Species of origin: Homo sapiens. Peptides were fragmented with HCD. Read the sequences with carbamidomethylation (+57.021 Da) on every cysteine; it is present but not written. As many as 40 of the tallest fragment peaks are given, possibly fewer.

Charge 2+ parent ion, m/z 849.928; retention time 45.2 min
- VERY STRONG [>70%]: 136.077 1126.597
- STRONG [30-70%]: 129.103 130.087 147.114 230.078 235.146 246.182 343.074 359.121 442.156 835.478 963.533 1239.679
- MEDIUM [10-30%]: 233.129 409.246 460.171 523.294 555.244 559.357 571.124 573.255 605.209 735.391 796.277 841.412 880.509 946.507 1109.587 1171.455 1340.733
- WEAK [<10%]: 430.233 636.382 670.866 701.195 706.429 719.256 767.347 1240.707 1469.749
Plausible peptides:
1. NDETLYQEFNGLKK - secure, 99%
Molecular formula: C75H115N19O26; Intensity explained: 72%; Backbone bonds with an ion: 9 of 13; Neutral mass: 1697.841 Da; Order not shown by the fragments: N1-D2, N10-K13
Fragment assignments: y1 147.114; y5 559.357; y6 706.429; y7 835.478; y8 963.533; y9 1126.597; y10 1239.679; y11 1340.733; y11++ 670.866; y12++ 735.391; b2 230.078; b3 359.121; b4 460.171; b5 573.255; y1-H2O 129.103; y1-NH3 130.087; y8-NH3 946.507; b4-H2O 442.156; b5-H2O 555.244; p-NH3++ 841.412; immonium Y 136.077